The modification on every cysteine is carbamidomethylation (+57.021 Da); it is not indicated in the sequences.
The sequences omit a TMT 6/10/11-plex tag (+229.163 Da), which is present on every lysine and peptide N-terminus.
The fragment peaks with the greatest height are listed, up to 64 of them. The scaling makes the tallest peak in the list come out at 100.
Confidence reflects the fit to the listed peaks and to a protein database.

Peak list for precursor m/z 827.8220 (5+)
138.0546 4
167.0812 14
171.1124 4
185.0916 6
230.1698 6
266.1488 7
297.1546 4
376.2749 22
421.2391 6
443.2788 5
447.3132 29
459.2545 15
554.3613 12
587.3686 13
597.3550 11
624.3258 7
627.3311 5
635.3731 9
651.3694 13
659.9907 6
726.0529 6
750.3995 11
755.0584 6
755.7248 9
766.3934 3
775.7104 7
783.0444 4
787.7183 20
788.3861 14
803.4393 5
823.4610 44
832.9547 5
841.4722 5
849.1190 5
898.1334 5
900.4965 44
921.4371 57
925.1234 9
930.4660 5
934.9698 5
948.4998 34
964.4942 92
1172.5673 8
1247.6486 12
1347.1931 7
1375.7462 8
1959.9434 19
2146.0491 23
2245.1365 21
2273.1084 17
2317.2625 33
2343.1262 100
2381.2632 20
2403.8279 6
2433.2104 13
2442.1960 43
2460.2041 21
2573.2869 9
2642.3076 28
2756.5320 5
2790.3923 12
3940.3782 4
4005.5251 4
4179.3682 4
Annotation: 167.0812 [internal SP-H2O]; 185.0916 [internal SP]; 230.1698 [whole tag]; 297.1546 [internal PAQ]; 376.2749 [y1]; 447.3132 [y2]; 459.2545 [b8(3+)]; 554.3613 [b3-H3PO4]; 587.3686 [y4-CH4SO]; 624.3258 [y10(2+)]; 651.3694 [y4]; 659.9907 [b14(3+)]; 766.3934 [y5]; 787.7183 [b18(3+)]; 803.4393 [y6-CH4SO]; 823.4610 [b6-H3PO4]; 900.4965 [y7-CH4SO]; 921.4371 [b6]; 930.4660 [b22(3+)]; 964.4942 [y7]; 1172.5673 [b18-NH3(2+)]; 1247.6486 [y10]; 1375.7462 [b8]; 1959.9434 [b14-H2O]; 2146.0491 [b16]; 2245.1365 [y20]; 2343.1262 [b18-H2O]; 2442.1960 [b19-H2O]; 2460.2041 [b19]; 2573.2869 [b20]; 2642.3076 [b21-H2O]
Candidates:
- RVS[+79.9663]GPDPKPGSNCSPAQSVLSEVPSVPTN[+0.9840]GM[+15.9949]AK (prob. 90%)
Calculated monoisotopic mass: 4134.0735 Da | Mass error: +0.0 ppm | Cleavages seen: 15 of 32 | Protein's organism: Homo sapiens | Residues the ladder does not order: R1-D6, P7-K8, P9-C13, P15-A16, Q17-S18, S21-E22, P24-V26, P27-T28, G30-M31

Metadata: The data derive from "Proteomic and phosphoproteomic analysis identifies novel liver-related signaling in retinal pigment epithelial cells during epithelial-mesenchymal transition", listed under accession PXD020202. Sampled organism(s): Homo sapiens. Urea lysis, reduction/alkylation, trypsin digestion, TMT 10-plex labelling, high-pH reversed-phase fractionation (24 global, 12 Fe3+-IMAC phospho fractions), nano C18 LC on Q Exactive, data-dependent HCD top 12. Sample conditions: strain: hiPSC-derived retinal pigment epithelium (from IMR-90 fibroblast iPSCs); material: cells. The proteins were cleaved with trypsin. Instrument | Q Exactive. These are deconvoluted peaks, so an ion of higher charge, the precursor included, can appear at its 1+ m/z.